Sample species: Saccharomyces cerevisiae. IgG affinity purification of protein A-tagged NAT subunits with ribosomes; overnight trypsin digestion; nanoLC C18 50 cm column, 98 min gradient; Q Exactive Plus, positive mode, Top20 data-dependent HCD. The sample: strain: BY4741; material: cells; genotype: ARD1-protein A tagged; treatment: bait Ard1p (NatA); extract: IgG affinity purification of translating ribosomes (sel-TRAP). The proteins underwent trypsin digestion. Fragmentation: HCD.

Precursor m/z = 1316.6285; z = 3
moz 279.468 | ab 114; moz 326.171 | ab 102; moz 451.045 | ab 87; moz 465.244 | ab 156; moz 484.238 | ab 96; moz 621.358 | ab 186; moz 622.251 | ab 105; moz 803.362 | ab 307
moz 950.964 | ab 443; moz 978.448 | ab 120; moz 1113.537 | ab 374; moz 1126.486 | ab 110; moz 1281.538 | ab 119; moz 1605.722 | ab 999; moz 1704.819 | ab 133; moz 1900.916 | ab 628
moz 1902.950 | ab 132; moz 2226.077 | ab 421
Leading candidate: ANSSQGSLMYSPSVEALPIDPVVPQVHETGYNDFGNK
Probability: 60%
Measured neutral mass: 3946.864 Da
Peaks accounted for:
1605.72,y14
1900.92,y17
950.96,y17++
2226.08,y20
1113.54,y20++
803.36,y14++
621.36,internal PIDPVV
465.24,y4
1704.82,y15
1281.54,y11
1126.49,b11
326.17,internal PID
484.24,internal PSVEA